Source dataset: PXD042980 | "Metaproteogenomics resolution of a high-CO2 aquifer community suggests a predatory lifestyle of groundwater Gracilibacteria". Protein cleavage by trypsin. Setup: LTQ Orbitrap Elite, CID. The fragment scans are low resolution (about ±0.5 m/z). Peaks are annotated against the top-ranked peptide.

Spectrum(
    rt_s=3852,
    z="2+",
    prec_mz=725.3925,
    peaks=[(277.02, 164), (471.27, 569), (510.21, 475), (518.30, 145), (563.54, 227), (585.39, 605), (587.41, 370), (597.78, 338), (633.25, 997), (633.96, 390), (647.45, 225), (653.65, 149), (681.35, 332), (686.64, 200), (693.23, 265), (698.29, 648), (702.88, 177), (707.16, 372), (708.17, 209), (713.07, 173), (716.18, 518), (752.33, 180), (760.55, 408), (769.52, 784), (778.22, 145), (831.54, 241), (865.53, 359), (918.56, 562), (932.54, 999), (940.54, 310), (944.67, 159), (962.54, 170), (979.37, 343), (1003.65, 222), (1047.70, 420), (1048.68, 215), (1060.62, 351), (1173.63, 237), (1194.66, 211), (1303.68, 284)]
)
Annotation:
ion	m/z
y4	471.27
y5	585.39
y6	698.29
y7	769.52
y8	932.54
y9	1003.65
y10	1060.62
y11	1173.63
y11^2+	587.41
b2	277.02
b5	518.30
b6	681.35
b7	752.33
b8	865.53
b9	979.37
b12	1303.68
b9-NH3	962.54
prec-H2O^2+	716.18
Peptide call: FELGAYALNPNIK (prob. 0.99)
Mods: none; Calculated monoisotopic mass: 1448.7664 Da; Share of listed intensity explained: 51%; Bond coverage: 9 of 12; Neutral mass: 1448.770 Da; Order not fixed by the main ion series: F1-E2, P10-I12